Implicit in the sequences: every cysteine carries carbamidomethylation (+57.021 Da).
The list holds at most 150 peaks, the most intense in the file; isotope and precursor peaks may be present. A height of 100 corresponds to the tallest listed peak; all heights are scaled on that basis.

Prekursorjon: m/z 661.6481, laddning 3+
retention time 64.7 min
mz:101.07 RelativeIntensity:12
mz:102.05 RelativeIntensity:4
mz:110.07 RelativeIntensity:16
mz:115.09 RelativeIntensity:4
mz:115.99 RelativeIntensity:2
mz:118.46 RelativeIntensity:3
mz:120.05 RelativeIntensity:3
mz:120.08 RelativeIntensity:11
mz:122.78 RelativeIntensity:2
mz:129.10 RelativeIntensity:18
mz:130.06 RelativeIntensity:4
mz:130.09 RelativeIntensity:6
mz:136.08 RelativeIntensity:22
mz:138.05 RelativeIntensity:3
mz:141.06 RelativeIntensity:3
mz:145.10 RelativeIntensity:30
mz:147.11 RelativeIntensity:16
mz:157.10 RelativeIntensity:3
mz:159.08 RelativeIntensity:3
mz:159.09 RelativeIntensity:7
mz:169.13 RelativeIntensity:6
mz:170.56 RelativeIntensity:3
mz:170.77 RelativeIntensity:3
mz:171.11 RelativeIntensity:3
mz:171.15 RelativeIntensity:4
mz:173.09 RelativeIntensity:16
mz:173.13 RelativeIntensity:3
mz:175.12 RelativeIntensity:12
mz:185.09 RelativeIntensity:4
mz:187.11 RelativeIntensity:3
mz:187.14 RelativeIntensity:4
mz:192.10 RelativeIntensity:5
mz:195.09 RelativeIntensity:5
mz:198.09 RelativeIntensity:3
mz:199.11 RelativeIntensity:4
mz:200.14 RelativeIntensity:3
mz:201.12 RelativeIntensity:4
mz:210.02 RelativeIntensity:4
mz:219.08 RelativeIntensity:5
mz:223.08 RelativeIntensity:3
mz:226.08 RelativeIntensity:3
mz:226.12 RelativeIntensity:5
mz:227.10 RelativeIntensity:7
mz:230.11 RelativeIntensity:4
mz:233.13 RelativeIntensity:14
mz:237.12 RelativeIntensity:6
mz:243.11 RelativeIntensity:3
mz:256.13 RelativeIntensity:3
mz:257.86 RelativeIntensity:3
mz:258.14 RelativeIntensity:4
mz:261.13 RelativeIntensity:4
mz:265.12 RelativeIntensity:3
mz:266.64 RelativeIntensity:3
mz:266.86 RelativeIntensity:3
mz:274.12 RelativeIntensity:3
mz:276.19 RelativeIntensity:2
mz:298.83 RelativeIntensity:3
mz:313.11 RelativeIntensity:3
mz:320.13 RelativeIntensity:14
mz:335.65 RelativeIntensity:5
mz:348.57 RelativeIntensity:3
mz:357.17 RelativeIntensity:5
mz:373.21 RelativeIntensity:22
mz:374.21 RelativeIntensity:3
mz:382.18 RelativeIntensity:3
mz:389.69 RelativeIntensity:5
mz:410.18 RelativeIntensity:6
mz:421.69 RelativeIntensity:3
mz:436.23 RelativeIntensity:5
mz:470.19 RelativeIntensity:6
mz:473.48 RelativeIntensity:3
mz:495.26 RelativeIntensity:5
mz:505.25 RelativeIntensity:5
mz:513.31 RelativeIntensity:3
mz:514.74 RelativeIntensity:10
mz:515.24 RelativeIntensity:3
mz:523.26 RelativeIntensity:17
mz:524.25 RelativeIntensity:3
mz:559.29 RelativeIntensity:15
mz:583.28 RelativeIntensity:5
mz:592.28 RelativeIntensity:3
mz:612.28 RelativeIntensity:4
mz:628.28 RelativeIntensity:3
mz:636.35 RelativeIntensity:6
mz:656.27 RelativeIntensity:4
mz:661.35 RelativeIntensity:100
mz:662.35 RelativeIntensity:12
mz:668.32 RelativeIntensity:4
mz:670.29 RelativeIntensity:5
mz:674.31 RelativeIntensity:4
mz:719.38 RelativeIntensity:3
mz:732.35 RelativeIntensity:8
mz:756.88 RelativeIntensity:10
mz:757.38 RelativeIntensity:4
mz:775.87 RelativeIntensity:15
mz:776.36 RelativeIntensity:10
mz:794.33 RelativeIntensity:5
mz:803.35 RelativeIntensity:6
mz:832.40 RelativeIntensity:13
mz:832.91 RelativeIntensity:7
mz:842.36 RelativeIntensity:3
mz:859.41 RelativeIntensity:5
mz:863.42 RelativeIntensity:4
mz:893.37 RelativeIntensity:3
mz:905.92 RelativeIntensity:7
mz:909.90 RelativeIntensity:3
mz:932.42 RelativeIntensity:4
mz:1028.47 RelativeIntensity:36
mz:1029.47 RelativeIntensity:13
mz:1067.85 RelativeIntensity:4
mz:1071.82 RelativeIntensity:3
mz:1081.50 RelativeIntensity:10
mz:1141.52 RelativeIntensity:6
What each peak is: y8 = 1028.47 | a2 = 145.10 | y3 = 373.21 | y1-H2O = 129.10 | b2 = 173.09 | y1 = 147.11 | imm(H) = 110.07 | y14²⁺ = 775.87 | y4 = 559.29 | b3 = 320.13 | y8 M+1 = 1029.47 | y15²⁺ = 832.40 | imm(Q) = 101.07 | y8²⁺ = 514.74 | y14²⁺ M+1 = 776.36 | y13²⁺ = 732.35 | y16²⁺ = 905.92 | imm(W) = 159.09 | y6 = 803.35 | y1-NH3 = 130.09 | internal-PQED = 470.19 | imm(E) = 102.05 | internal-PQEDW = 656.27 | y2-H2O = 258.14 | y11²⁺ = 668.32 | y5 = 674.31 | y17-H2O²⁺ = 932.42 | b9²⁺ = 421.69 | y3 M+1 = 374.21 | y8²⁺ M+1 = 515.24 | b17-H2O²⁺ = 909.90 | y3²⁺ = 187.11 | b3-CH4SO = 256.13
Interpretation: TAM[Oxidation]LSGAGHLPQEDWPEK, 99%
Modified residues: oxidation on M3
Precursor error: +1.1 ppm
Share of listed intensity explained: 41%
From protein: AB hydrolase-1 domain-containing protein (AXG93_2818s1040, A0A176VXD8)
Location: 366-383
Protein's organism: Marchantia polymorpha
Measured neutral mass: 1981.922 Da
Order taken from the database: T1-A2, G6-A7, G8-H9, P11-Q12, P16-E17

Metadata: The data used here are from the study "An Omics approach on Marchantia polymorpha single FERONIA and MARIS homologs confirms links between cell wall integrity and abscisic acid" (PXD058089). This one is from Marchantia polymorpha. The sample: run type: fraction series; material: thallus with rhizoids; pooled conditions: Tak-1, Tak-2, Mpfer-1, Mpmri-1; extract: strong cation exchange fractionation; fraction: SCX fraction 8. Enzyme used for proteolysis: trypsin. The peptide ions were fragmented by HCD; the mass spectrometer was Q Exactive Plus.